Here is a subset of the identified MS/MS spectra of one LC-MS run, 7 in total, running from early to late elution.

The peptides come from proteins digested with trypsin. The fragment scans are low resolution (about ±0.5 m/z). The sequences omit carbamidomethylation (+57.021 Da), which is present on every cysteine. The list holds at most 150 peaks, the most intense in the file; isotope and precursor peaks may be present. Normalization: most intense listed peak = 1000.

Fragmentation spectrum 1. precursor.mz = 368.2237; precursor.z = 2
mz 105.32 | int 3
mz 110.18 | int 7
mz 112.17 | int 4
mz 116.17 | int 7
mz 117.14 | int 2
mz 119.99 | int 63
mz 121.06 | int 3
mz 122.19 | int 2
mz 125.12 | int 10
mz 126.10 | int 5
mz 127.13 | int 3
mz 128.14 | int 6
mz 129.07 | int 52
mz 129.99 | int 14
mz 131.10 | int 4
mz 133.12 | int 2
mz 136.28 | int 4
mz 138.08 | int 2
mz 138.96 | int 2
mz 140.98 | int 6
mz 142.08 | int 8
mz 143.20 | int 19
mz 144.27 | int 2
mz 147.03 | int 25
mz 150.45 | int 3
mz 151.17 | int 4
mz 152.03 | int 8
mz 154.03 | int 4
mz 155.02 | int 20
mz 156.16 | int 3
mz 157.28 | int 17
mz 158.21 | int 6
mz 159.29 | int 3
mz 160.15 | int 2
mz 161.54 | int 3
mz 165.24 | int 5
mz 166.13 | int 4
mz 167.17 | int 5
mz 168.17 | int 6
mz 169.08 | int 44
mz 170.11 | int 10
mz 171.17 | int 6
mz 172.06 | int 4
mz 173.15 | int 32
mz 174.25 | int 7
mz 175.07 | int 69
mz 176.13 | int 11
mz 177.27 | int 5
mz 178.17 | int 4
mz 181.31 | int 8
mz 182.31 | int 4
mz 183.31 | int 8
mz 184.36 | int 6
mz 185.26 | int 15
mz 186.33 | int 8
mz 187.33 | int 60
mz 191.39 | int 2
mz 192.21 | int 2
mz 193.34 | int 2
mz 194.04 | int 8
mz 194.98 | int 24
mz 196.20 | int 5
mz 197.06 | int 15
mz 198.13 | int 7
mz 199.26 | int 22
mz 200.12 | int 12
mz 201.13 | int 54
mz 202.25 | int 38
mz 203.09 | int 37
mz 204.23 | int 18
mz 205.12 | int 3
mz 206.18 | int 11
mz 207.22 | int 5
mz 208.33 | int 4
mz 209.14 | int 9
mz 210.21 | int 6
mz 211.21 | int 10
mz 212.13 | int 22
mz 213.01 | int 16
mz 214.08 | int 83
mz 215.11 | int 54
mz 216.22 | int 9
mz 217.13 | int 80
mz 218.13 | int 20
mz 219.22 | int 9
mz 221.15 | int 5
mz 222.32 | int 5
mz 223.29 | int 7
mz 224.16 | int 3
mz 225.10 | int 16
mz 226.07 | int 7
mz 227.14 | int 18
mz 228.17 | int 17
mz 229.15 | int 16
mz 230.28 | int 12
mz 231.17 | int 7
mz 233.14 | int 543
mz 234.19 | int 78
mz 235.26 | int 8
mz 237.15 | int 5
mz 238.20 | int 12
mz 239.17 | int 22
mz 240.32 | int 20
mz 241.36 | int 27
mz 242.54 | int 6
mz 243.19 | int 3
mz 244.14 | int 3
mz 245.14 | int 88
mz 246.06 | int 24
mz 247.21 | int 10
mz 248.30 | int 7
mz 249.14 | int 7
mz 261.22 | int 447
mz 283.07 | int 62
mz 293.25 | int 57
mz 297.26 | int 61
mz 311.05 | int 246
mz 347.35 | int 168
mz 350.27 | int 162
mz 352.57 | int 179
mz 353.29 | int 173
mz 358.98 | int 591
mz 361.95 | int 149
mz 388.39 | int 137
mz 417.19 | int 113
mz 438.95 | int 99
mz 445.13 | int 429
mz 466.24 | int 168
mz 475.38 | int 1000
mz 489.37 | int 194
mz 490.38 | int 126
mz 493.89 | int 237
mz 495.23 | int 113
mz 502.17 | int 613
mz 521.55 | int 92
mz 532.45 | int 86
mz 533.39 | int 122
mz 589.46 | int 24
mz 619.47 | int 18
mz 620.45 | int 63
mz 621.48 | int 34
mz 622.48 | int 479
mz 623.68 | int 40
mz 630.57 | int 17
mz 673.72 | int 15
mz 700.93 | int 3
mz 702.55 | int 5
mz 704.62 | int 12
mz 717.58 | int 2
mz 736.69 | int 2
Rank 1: IFIAGSK [probable]
Mass error: +0.2 ppm | Neutral mass: 734.433 Da
Ion assignments:
475.38,y5
502.17,b5
358.98,p-18^2
233.14,a2
622.48,y6
261.22,b2
445.13,b4
361.95,y4
217.13,y2-17
119.99,imm(F)
129.07,y1-18
147.03,y1
589.46,b6

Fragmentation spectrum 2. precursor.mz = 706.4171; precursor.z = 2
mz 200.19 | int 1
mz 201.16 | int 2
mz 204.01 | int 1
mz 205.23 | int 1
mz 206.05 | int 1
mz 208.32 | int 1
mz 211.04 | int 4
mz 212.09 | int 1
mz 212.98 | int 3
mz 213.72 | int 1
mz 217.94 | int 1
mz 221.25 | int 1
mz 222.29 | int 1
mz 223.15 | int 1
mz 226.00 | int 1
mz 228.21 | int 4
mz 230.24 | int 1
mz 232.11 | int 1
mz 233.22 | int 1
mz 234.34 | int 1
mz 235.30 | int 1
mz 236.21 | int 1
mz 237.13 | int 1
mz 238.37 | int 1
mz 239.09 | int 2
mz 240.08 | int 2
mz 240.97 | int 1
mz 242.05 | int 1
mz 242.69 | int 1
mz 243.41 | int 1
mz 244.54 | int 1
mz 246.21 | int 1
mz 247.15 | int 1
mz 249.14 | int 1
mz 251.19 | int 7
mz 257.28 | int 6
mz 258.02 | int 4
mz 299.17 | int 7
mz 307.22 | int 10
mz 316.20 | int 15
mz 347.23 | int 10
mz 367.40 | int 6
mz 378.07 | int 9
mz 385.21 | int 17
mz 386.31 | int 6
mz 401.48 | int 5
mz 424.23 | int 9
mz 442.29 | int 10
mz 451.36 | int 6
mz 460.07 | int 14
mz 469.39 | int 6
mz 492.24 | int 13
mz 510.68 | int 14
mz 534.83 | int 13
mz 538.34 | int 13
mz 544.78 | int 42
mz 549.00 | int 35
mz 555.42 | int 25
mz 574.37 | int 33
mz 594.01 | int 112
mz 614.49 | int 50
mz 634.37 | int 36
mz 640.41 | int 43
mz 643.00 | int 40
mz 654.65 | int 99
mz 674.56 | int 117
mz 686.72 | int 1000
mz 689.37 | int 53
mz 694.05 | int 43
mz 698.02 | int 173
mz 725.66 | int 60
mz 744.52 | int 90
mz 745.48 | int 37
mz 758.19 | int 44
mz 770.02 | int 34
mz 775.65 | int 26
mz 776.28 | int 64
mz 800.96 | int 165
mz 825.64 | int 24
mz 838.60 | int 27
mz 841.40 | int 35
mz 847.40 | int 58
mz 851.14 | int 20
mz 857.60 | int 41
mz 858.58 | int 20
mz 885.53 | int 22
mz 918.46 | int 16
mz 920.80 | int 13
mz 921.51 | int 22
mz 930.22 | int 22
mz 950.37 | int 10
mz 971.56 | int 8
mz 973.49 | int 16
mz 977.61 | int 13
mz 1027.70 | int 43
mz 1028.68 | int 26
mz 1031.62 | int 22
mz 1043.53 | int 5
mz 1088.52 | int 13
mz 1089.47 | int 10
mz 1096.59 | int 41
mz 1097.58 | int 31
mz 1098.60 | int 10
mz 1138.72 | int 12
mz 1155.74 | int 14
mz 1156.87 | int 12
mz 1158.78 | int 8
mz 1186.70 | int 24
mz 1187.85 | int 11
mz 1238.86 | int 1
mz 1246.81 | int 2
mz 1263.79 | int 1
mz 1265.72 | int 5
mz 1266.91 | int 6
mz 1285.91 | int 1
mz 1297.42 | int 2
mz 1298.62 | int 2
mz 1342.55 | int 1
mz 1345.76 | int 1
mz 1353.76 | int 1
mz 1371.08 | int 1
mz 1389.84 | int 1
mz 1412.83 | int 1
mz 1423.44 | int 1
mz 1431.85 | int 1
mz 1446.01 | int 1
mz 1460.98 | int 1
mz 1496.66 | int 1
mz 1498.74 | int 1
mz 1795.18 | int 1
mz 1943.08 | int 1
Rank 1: AGKQGLLGINIAEK [probable]
Mass error: +0.1 ppm | Neutral mass: 1410.820 Da
Ion assignments:
744.52,y7
725.66,b8
1027.70,y10
640.41,a7
857.60,y8
745.48,y7+i
574.37,y5
838.60,b9
1028.68,y10+i
555.42,b6
858.58,y8+i

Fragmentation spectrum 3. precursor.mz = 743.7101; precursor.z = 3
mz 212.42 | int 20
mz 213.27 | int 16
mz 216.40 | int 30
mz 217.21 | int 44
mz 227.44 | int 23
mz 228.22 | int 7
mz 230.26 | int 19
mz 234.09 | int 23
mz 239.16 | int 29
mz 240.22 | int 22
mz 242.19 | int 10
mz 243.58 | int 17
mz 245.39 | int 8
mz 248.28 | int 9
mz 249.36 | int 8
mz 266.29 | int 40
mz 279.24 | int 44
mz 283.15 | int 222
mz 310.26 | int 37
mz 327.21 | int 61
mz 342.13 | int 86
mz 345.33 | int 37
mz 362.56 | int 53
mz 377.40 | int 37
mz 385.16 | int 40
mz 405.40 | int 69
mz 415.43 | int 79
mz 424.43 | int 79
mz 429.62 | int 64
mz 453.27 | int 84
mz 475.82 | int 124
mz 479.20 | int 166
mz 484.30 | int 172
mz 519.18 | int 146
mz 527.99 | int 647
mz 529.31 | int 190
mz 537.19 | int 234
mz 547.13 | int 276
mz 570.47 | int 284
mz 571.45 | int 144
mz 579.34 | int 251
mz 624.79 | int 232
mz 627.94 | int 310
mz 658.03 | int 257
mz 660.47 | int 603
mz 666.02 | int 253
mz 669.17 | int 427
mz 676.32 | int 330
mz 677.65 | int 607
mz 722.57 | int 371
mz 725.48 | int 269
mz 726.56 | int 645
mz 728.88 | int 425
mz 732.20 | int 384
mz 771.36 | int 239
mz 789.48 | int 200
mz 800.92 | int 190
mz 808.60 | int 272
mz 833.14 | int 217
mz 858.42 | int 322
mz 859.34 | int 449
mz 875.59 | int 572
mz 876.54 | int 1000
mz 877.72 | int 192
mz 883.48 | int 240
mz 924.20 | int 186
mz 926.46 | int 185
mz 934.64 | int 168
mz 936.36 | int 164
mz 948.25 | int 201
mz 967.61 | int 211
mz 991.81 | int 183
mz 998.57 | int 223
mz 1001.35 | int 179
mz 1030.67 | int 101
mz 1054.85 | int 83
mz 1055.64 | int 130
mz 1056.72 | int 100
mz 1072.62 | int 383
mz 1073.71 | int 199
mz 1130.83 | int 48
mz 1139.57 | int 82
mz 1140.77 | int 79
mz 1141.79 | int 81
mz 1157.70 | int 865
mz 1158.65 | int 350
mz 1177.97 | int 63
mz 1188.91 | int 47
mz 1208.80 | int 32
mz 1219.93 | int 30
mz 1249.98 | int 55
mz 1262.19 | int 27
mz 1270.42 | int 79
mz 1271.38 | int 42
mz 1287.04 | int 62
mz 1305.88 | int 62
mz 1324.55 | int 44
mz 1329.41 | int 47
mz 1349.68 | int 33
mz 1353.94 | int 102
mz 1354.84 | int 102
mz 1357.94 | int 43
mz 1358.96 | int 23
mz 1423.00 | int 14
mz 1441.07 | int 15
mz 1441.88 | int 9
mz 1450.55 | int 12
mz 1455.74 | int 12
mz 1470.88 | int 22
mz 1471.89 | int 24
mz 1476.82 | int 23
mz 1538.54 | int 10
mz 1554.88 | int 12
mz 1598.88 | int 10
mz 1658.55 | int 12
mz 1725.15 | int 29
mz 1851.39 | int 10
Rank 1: VIYQGVNTPGQPVSLEGQQQS [probable]
Mass error: +0.5 ppm | Neutral mass: 2228.108 Da
Ion assignments:
876.54,y8
1157.70,b11
677.65,b13^2
660.47,b6
875.59,b8
1072.62,y10
1158.65,b11+i
676.32,y6
627.94,b12^2
570.47,b11-18^2
579.34,b11^2
771.36,y7-18
998.57,b19^2
833.14,b16-18^2
789.48,y7
1073.71,y10+i
877.72,y8+i
529.31,y5-18
934.64,b18^2
1353.94,b13
217.21,y2-17
234.09,y2
1455.74,y14

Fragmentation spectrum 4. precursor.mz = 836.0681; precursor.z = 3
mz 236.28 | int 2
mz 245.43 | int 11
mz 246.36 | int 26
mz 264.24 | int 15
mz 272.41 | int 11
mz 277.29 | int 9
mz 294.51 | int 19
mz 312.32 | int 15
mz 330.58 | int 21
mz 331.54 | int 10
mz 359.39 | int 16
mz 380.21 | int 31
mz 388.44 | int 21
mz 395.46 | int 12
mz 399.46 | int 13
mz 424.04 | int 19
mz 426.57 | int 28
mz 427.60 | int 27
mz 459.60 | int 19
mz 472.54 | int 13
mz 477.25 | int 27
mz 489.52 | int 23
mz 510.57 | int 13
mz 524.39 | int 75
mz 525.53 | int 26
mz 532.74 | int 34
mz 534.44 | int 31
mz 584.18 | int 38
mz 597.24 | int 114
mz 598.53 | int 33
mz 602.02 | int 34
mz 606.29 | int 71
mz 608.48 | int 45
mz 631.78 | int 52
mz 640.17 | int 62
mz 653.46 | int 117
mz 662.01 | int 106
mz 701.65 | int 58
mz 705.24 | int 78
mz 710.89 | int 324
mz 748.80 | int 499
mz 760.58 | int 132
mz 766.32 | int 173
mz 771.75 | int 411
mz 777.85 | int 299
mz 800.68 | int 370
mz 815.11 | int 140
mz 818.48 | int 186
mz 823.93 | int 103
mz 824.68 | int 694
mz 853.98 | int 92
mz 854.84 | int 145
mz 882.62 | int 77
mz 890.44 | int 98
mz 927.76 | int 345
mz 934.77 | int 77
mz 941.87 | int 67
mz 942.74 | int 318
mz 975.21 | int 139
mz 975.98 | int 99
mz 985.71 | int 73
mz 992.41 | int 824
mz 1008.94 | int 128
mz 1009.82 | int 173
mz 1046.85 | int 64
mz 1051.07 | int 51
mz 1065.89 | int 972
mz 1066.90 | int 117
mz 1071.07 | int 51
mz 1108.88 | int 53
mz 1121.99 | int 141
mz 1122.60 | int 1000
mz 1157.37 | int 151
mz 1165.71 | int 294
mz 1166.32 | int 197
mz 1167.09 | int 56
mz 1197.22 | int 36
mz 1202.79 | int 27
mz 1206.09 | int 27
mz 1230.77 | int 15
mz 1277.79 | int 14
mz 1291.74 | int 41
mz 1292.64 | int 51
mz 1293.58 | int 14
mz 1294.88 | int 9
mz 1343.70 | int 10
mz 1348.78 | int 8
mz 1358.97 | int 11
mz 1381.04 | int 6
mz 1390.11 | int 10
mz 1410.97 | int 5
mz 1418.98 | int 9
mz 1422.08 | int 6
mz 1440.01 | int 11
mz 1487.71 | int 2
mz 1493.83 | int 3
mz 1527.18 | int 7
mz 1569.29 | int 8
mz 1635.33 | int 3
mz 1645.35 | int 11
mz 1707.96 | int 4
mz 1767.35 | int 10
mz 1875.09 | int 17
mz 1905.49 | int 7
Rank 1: M[Oxidation]DLTAKELTEEKETAFEFLSSA [secure]
Mass error: -0.3 ppm | Neutral mass: 2505.182 Da
Ion assignments:
1122.60,y20^2
1065.89,y19^2 or b18^2
992.41,b17^2
748.80,y20^3 or b19^3
800.68,y7 or b21-18^3
927.76,b16^2
710.89,b18^3
777.85,b20^3
1165.71,b20^2
818.48,b14^2
1157.37,b20-17^2
1121.99,b19^2
653.46,y6
662.01,b17^3
890.44,a8
853.98,b15^2
524.39,y5
606.29,y11-18^2
477.25,b4
525.53,y5+i
1487.71,y13

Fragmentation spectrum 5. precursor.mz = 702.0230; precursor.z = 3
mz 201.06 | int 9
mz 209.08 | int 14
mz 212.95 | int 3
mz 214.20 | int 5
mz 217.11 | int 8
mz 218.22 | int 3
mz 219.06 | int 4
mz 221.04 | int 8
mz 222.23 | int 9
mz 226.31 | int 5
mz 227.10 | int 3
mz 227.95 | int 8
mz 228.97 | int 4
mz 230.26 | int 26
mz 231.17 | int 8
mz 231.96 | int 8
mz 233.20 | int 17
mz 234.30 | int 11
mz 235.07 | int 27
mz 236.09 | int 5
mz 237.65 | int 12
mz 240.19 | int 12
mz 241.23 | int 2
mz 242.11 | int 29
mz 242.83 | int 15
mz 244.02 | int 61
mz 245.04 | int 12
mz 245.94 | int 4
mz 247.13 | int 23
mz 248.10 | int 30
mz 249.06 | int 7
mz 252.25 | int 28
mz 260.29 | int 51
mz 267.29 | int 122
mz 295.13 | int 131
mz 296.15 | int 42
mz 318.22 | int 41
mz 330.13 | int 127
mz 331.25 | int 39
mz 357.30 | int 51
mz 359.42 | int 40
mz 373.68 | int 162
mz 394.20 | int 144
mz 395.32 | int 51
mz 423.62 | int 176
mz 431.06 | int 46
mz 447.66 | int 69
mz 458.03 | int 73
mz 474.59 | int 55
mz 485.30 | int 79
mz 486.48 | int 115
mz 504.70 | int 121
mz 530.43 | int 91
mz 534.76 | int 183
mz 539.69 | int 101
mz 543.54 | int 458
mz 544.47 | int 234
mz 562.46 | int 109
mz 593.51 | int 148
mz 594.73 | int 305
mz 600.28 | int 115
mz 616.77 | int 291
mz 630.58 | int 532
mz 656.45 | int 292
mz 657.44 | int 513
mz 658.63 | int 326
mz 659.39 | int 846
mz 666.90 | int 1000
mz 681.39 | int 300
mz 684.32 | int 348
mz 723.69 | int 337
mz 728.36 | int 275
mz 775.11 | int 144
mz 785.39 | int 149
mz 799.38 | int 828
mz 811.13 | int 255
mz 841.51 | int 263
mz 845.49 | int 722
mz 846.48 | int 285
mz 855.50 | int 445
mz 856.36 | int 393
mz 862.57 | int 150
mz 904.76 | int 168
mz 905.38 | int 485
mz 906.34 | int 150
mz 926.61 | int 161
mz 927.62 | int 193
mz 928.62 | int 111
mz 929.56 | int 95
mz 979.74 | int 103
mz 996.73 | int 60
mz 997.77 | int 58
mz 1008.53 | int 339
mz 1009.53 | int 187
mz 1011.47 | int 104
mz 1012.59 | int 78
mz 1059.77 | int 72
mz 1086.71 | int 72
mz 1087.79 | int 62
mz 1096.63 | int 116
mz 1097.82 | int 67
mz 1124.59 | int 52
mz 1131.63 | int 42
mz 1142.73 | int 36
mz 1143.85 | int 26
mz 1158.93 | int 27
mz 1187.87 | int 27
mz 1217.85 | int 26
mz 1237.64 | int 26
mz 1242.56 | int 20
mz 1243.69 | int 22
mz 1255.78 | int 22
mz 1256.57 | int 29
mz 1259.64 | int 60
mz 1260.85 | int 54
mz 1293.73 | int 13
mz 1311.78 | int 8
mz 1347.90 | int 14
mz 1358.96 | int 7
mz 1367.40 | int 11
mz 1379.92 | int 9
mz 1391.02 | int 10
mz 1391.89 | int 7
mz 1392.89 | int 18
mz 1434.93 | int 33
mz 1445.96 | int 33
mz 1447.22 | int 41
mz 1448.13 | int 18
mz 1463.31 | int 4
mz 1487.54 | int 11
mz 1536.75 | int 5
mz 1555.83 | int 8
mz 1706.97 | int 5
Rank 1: LTKGDFVTSFYWPWQTK [secure]
Mass error: +0.3 ppm | Neutral mass: 2103.047 Da
Ion assignments:
659.39,y5
845.49,y6
630.58,b11^2
1008.53,y7
723.69,b12^2
846.48,y6+i
1009.53,y7+i
423.62,y6^2 or b8-17^2
862.57,b8
330.13,y5^2
504.70,y7^2
1096.63,b10
562.46,y4
979.74,b16^2
1097.82,b10+i
1259.64,b11
248.10,y2
230.26,y2-18

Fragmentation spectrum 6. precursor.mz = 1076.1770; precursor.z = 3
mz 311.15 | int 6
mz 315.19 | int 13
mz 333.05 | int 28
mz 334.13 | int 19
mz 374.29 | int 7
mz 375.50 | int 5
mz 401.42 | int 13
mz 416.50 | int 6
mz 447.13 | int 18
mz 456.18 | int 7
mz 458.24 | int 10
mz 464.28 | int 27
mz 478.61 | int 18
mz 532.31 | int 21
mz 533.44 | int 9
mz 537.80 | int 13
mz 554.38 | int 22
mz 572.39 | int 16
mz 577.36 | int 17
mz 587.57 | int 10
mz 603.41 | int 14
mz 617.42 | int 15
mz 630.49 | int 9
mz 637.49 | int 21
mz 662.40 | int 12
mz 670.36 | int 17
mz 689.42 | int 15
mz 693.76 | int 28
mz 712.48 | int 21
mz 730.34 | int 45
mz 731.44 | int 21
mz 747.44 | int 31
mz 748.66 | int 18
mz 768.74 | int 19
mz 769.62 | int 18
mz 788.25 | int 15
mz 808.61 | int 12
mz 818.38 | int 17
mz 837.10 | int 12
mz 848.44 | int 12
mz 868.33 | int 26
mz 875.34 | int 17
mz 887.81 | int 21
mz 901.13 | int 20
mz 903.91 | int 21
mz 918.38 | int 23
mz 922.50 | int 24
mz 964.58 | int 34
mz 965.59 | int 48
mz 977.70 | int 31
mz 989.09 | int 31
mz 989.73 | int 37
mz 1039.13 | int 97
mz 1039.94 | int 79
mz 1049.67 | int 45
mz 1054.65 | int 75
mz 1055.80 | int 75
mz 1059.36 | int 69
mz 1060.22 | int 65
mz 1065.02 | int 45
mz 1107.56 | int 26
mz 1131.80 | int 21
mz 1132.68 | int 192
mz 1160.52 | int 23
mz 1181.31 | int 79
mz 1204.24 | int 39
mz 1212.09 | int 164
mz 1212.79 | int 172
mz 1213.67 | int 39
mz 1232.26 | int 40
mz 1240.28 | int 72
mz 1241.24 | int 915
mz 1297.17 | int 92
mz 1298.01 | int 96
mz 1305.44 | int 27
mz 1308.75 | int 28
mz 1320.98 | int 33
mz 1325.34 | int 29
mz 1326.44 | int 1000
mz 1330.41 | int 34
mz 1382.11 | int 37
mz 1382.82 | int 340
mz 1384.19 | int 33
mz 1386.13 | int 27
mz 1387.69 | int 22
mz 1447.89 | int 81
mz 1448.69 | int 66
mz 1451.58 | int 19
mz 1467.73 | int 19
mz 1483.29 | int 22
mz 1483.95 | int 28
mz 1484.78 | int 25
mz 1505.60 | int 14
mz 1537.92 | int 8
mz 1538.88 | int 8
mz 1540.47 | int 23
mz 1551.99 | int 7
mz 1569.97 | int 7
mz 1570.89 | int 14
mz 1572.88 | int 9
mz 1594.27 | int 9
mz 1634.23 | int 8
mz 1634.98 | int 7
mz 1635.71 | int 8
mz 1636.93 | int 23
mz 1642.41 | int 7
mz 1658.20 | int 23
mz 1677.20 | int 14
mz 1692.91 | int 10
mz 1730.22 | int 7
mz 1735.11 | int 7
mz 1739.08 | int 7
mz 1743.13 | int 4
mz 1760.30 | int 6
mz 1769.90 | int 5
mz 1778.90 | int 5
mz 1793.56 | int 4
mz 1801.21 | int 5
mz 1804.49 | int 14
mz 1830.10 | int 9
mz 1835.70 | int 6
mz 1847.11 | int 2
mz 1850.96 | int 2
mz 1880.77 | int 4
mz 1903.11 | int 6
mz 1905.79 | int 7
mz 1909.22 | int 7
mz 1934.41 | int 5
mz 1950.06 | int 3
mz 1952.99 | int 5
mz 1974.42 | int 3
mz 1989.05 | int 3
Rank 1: NFAMIGLGCGEGGEVVVTDMDTIEKSNLNR [secure]
Mass error: -0.4 ppm | Neutral mass: 3225.509 Da
Ion assignments:
1212.09,y22^2
1039.13,y19^2
1297.17,y24^2
1447.89,y27^2
965.59,y27^3
1382.11,y26^2
964.58,b9
747.44,b7
333.05,b3
464.28,b4
1483.29,y28^2

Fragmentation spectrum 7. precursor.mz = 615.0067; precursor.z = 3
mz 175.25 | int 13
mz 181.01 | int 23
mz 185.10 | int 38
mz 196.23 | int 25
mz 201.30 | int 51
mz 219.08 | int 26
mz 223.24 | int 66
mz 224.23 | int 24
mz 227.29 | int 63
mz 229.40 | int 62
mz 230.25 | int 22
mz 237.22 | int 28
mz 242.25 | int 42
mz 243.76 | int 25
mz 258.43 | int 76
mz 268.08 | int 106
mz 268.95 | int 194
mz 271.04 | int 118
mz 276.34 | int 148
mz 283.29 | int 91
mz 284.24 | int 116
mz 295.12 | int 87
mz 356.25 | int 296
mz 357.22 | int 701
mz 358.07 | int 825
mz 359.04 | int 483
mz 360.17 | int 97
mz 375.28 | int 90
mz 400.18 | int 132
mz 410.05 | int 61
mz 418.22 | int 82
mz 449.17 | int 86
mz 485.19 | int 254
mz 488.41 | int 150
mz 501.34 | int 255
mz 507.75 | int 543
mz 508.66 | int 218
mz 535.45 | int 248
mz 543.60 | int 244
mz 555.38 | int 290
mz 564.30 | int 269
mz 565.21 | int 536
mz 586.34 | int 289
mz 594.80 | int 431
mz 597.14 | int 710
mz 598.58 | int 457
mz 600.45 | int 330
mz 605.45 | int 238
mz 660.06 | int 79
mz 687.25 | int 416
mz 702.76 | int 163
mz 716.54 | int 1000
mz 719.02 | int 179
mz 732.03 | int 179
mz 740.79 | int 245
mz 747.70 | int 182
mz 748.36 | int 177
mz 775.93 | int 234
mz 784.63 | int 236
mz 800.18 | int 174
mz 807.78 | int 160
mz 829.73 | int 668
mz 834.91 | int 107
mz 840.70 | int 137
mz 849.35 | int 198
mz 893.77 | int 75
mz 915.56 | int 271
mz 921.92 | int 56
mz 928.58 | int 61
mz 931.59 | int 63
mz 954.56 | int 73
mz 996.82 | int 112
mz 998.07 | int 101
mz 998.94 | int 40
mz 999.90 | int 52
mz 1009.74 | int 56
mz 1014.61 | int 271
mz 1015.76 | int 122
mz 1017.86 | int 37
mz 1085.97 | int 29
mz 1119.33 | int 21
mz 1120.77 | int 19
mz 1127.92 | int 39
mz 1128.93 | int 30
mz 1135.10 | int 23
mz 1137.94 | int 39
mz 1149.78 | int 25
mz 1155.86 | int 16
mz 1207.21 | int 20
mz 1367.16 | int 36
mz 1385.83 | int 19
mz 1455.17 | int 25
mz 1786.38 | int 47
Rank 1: ADTAEKALDVIVDLLEK [secure]
Mass error: -0.2 ppm | Neutral mass: 1841.998 Da
Ion assignments:
716.54,y6
829.73,y7
507.75,b10^2
687.25,b7
600.45,y5-17
555.38,b11-18^2
915.56,b9
1014.61,b10
564.30,b11^2
784.63,b15^2
775.93,b15-18^2 or b15-17^2
849.35,b16^2
719.02,b14-18^2
488.41,b5
276.34,y2
1015.76,b10+i
928.58,y8
1127.92,b11
1128.93,b11+i